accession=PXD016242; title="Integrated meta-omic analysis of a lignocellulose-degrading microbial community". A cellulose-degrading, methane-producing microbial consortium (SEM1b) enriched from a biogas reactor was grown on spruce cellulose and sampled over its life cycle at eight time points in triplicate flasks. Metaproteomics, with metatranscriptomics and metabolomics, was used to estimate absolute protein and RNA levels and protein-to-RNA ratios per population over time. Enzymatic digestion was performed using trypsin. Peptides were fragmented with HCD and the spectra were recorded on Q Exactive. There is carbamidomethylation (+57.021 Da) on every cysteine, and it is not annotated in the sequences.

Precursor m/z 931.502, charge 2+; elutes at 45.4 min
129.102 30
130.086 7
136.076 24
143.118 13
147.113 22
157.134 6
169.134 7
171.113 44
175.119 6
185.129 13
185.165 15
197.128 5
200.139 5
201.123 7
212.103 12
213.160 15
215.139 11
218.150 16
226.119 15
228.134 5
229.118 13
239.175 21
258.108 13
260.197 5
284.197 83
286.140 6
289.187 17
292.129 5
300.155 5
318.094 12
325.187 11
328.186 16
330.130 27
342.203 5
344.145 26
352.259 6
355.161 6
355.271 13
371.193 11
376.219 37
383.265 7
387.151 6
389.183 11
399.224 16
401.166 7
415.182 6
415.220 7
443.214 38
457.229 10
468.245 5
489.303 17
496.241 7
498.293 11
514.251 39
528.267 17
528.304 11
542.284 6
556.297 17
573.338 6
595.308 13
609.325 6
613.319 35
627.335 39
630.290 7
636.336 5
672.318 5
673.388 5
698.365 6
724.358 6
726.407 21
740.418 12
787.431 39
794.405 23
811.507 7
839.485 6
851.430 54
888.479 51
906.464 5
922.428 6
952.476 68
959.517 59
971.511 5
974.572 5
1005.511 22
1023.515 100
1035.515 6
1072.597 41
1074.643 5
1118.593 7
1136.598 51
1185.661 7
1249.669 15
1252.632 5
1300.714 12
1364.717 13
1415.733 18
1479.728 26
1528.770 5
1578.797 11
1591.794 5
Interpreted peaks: y1 (175.119), y9 (1023.515), y10 (1136.598), b3 (330.130), b4 (401.166), b5 (514.251), b6 (627.335), b7 (726.407), b8 (839.485), y9-H2O (1005.511), y10-H2O (1118.593), b5-H2O (496.241), b6-H2O (609.325), b12-H2O (1249.669), internal DAI (300.155), internal LVD (328.186), internal DDAI (415.182), internal LVDD (443.214), imm Y (136.076)
Top hit: VDDAIIVLVDDVVYTGR
Match confidence: near certain
Chemical formula: C83H136N20O28 | Matched intensity: 26% | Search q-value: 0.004 | From protein: Bifunctional protein PyrR (pyrR, B5YA16) | Species: Coprothermobacter proteolyticus | Observed mass: 1860.989 Da | Order not fixed by the main ion series: V1-D3, V9-G16